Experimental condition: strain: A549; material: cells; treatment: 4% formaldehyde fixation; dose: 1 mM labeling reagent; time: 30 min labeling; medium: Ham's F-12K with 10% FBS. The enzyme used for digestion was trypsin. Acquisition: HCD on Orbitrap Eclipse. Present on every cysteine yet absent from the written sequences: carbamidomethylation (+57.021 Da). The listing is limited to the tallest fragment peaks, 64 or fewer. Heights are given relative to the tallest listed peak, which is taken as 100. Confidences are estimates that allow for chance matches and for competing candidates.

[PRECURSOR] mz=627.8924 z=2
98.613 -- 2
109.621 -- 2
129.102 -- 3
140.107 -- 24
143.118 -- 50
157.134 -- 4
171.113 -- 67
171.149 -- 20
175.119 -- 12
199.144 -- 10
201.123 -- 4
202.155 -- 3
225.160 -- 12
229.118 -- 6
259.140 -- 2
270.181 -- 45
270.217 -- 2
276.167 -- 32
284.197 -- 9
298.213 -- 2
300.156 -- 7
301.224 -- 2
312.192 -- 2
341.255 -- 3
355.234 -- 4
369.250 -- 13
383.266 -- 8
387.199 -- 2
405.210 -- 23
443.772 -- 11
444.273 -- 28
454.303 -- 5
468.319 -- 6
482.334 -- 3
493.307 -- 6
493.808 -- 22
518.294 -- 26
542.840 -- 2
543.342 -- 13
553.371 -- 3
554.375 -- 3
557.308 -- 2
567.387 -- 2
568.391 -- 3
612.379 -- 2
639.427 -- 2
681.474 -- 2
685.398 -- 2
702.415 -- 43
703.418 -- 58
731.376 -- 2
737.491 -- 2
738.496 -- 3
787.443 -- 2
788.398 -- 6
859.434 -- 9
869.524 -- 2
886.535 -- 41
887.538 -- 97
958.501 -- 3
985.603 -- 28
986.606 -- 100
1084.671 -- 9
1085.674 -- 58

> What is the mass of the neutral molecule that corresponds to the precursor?
Applying (m/z − 1.00728) × 2 yields 1253.770 Da.

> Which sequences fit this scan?
  AVVVK[Propionyl]K[Propionyl]IETR [good, 90%]

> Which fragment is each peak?
143.118 = a(2) | 171.113 = b(2) | 171.149 = int. VV-CO | 175.119 = y(1) | 199.144 = int. VV | 259.140 = y(2)-NH3 | 270.181 = b(3) | 270.217 = int. K[Propionyl]I-CO | 276.167 = y(2) | 284.197 = int. VK[Propionyl] | 298.213 = int. K[Propionyl]I | 341.255 = a(4) | 369.250 = b(4) | 383.266 = int. VVK[Propionyl] | 387.199 = y(3)-H2O | 405.210 = y(3) | 443.772 = y(6)++ | 468.319 = int. VK[Propionyl]K[Propionyl] | 482.334 = int. K[Propionyl]K[Propionyl]I | 493.307 = y(7)++ | 518.294 = y(4) | 542.840 = y(8)++ | 553.371 = b(5) | 567.387 = int. VVK[Propionyl]K[Propionyl] | 702.415 = y(5) | 737.491 = b(6) | 886.535 = y(6) | 985.603 = y(7) | 1084.671 = y(8)